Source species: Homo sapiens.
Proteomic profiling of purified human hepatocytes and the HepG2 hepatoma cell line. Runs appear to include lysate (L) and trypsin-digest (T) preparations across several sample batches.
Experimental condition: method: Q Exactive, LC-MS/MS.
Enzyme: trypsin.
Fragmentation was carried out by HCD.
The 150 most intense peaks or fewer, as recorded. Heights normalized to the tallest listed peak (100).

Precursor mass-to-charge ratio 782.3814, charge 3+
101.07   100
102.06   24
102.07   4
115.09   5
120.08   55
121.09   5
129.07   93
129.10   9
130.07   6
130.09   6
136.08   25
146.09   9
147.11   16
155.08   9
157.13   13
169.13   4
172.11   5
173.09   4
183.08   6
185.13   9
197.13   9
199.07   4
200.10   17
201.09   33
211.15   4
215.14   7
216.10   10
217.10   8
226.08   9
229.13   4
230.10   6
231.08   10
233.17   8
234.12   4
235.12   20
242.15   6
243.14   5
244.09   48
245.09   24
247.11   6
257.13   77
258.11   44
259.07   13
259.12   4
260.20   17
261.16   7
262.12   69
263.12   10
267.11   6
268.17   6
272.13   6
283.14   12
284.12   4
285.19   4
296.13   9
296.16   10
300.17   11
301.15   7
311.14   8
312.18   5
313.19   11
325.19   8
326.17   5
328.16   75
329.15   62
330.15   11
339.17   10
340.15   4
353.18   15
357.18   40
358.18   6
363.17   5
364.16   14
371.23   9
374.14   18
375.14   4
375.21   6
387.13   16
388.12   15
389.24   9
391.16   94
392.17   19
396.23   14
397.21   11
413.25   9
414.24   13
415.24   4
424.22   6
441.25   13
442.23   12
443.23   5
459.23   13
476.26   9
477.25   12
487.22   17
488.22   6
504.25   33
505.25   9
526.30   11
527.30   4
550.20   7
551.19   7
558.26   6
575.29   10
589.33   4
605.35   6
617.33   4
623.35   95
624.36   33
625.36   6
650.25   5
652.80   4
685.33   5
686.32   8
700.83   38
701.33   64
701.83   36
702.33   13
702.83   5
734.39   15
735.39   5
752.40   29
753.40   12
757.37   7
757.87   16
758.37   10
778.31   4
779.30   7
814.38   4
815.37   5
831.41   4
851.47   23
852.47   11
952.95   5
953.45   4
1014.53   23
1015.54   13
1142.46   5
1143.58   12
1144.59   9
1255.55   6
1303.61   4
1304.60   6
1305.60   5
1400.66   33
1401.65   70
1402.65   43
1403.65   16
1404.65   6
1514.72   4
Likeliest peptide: GAQAIFN[Deamidated]ELPC[Carbamidomethyl]EYVEPHELK
Probability correct: 65%
Could also be: GAQ[Deamidated]AIFNELPC[Carbamidomethyl]EYVEPHELK (30%)
Localization is not certain.
From protein: Alpha-aminoadipic semialdehyde synthase, mitochondrial (AASS, Q9UDR5)
Protein positions: 230-249
Taxon: Homo sapiens
Matched peaks (best match): y1 = 147.11, y2 = 260.20, y3 = 389.24, y4 = 526.30, y5 = 623.35, y5^2+ = 312.18, y6 = 752.40, y7 = 851.47, y8 = 1014.53, y9 = 1143.58, y10 = 1303.61, y11 = 1400.66, y11^2+ = 700.83, y12^2+ = 757.37, y15^2+ = 952.95, b2 = 129.07, b3 = 257.13, b4 = 328.16, y1-H2O = 129.10, y1-NH3 = 130.09, y3-H2O = 371.23, y5-H2O = 605.35, y6-H2O = 734.39, b4-NH3 = 311.14, b5-NH3 = 424.22, b7-H2O = 685.33, b7-NH3 = 686.32, b8-H2O = 814.38, b8-NH3 = 815.37, a2 = 101.07, a3 = 229.13, a4 = 300.17, internal AI-CO = 157.13, internal AQ-CO = 172.11, internal AI = 185.13, internal AQ = 200.10, internal LP = 211.15, internal EL-CO = 215.14, internal IF-CO = 233.17, internal PH = 235.12, internal EL = 243.14, internal IF = 261.16, internal HE = 267.11, internal QAI = 313.19, internal VEP = 326.17, internal EPH = 364.16, internal PC[Carbamidomethyl]E = 387.13, internal PHEL = 477.25, internal PC[Carbamidomethyl]EY = 550.20, internal PC[Carbamidomethyl]EYVE = 778.31, imm. E = 102.06, imm. F = 120.08, imm. Y = 136.08, a2 isotope = 102.07, imm. F isotope = 121.09, b2 isotope = 130.07, y4 isotope = 527.30, y5 isotope = 624.36, y5 2nd isotope = 625.36, y11^2+ isotope = 701.33, y11^2+ 2nd isotope = 701.83, y11^2+ 3rd isotope = 702.33, y6-H2O isotope = 735.39, y6 isotope = 753.40, y7 isotope = 852.47, y15^2+ isotope = 953.45, y8 isotope = 1015.54, y9 isotope = 1144.59, y10 isotope = 1304.60, y10 2nd isotope = 1305.60